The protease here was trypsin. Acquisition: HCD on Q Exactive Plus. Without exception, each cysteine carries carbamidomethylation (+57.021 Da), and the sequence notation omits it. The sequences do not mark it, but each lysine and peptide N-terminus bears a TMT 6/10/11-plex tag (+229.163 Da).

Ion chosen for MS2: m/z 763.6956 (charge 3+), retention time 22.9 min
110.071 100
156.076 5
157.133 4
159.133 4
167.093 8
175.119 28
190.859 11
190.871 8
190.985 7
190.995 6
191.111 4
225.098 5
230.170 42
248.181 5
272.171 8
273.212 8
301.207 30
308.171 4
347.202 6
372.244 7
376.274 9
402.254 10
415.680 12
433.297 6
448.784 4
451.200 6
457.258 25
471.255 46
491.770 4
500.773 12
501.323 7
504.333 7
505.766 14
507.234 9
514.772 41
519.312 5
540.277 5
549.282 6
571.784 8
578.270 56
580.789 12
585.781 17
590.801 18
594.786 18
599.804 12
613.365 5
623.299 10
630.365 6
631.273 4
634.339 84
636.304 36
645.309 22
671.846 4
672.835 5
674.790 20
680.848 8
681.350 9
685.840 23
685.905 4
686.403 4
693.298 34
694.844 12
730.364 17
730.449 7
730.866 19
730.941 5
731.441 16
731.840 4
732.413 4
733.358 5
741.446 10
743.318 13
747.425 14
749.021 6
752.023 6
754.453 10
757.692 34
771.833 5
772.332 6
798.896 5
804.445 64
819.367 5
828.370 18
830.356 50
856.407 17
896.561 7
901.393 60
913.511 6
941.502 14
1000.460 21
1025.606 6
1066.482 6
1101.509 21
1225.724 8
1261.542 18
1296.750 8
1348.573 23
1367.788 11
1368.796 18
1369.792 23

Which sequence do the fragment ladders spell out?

The precursor appears at m/z 763.6956 with charge 3+; its neutral mass is 2288.065 Da.

The y-ion series, read from the C-terminus, with a start of 19.018 (water plus a proton):
y1 175.119: +156.101 = R
y3 347.202: +172.083 = possibly A + T
y4 507.234: +160.032 = C(+57.02)
y5 578.270: +71.036 = A
y6 693.298: +115.028 = D
y7 830.356: +137.058 = H
y8 901.393: +71.037 = A
y9 1000.460: +99.067 = V
y10 1101.509: +101.049 = T
y11 1261.542: +160.033 = C(+57.02)
y12 1348.573: +87.031 = S
Subtract the last y ion from the whole peptide (MH+): 940.50 = a gap, not read here

b series, read from the N-terminus, starting from a proton (1.007):
b1 301.207: +300.200 = A with the terminal +229.16
b2 372.244: +71.037 = A
b3 519.312: +147.068 = F
b4 634.339: +115.027 = D
b5 747.425: +113.086 = L/I
b6 804.445: +57.020 = G
b7 941.502: +137.057 = H

That gives AAFDLGHSCTVAHDAC[172.083]R; these steps do not settle the rest. L = Leu or Ile.

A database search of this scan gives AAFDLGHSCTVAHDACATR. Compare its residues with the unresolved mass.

172.083: AT, 172.085 by calculation
The whole peptide comes to 2288.063 Da, against 2288.065 measured.

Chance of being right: 99%
Fragment matches: {"110.071": "Imm-H", "634.339": "b4", "804.445": "b6", "901.393": "y8", "578.270": "y5", "830.356": "y7", "471.255": "b7^2", "230.170": "whole tag", "514.772": "b8^2", "636.304": "b10-H2O^2", "757.692": "precursor-H2O^3", "693.298": "y6", "301.207": "b1", "175.119": "y1", "685.840": "b11-H2O^2", "1348.573": "y12", "645.309": "b10^2", "1101.509": "y10", "1000.460": "y9", "674.790": "y12^2", "730.866": "b12^2 isotope", "1261.542": "y11", "828.370": "y15^2", "594.786": "b9^2", "730.364": "b12^2", "856.407": "b14^2", "585.781": "b9-H2O^2", "941.502": "b7", "505.766": "b8-H2O^2", "747.425": "b5", "743.318": "y13^2", "415.680": "y7^2", "694.844": "b11^2", "507.234": "y4", "273.212": "a1", "372.244": "b2", "451.200": "y8^2", "347.202": "y3", "913.511": "a7", "772.332": "y14^2 isotope", "798.896": "b13^2", "819.367": "y15-H2O^2", "771.833": "y14^2", "225.098": "int HS", "519.312": "b3", "631.273": "y11^2", "308.171": "int LGH"}